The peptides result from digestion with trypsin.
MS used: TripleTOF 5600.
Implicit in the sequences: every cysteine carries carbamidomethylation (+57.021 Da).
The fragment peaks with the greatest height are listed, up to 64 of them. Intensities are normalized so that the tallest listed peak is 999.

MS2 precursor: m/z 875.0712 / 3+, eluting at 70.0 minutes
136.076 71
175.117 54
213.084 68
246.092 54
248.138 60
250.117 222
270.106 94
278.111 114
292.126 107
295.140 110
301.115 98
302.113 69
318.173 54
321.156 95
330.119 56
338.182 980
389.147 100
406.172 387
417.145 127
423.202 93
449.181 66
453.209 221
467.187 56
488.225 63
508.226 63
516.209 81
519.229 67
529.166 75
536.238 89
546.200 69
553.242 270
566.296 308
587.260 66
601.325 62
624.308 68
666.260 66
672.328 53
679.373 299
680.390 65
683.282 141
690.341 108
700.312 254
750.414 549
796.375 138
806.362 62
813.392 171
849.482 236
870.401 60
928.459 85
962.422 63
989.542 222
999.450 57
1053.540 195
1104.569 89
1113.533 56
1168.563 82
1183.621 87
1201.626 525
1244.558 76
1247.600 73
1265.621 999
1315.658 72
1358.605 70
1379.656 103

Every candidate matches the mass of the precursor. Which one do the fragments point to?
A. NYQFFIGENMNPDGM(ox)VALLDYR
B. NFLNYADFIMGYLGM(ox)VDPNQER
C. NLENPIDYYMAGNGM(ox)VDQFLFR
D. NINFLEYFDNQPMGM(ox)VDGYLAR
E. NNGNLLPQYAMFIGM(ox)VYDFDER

A
The counts of b and y ions that match are 21 for A, 1 for B, 2 for C, 1 for D and 2 for E.

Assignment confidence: 0.99
Fragment annotation: {"1265.621": "y11", "338.182": "y2", "750.414": "y6", "1201.626": "y11-CH4SO", "406.172": "b3", "566.296": "y4", "679.373": "y5", "553.242": "b4", "700.312": "b5", "849.482": "y7", "989.542": "y9-CH4SO", "250.117": "a2", "453.209": "y3", "1053.540": "y9", "813.392": "b6", "683.282": "b5-NH3", "796.375": "b6-NH3", "417.145": "internal PDGM(ox)", "278.111": "b2", "690.341": "y12(2+)", "1379.656": "y12", "389.147": "b3-NH3", "301.115": "internal GEN", "321.156": "y2-NH3", "270.106": "internal PDG", "423.202": "internal QFF", "1104.569": "y10-CH4SO", "1168.563": "y10", "516.209": "internal PDGM(ox)V", "1244.558": "b10", "1247.600": "y11-H2O", "1315.658": "y12-CH4SO", "136.076": "Imm-Y", "1358.605": "b11", "624.308": "y11-H2O(2+)", "870.401": "b7", "999.450": "b8", "246.092": "internal NM", "175.117": "y1"}